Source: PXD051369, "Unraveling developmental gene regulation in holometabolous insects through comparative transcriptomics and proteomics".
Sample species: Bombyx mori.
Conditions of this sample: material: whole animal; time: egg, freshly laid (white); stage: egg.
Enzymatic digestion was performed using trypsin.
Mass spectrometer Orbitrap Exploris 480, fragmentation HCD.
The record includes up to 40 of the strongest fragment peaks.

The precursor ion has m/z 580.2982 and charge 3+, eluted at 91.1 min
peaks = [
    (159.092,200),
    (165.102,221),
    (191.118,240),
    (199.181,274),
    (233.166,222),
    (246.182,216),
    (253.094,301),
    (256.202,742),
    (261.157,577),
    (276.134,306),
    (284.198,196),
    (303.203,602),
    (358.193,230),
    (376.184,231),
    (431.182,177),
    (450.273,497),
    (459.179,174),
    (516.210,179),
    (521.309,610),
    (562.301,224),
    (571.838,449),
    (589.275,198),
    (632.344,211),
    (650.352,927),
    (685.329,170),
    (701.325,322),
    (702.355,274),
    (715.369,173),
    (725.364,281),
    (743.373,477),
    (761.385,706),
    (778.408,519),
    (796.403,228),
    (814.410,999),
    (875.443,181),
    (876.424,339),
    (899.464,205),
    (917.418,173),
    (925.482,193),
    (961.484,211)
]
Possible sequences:
1) LLDHTYAFQEAFGVK: 99%
Mods: none
Chemical formula: C82H119N19O23
Monoisotopic mass: 1737.8726 Da
Matched intensity: 61%
Organism: Bombyx mori
Ions assigned: 814.410 b7; 650.352 y6; 761.385 y7-NH3; 521.309 y5; 303.203 y3; 261.157 y5 2+; 778.408 y7; 450.273 y4; 743.373 b6; 276.134 int. FQ; 253.094 int. DH; 725.364 b6-H2O; 199.181 a2; 796.403 b7-H2O; 562.301 b5-H2O; 246.182 y2; 632.344 y6-H2O; 961.484 b8; 925.482 y8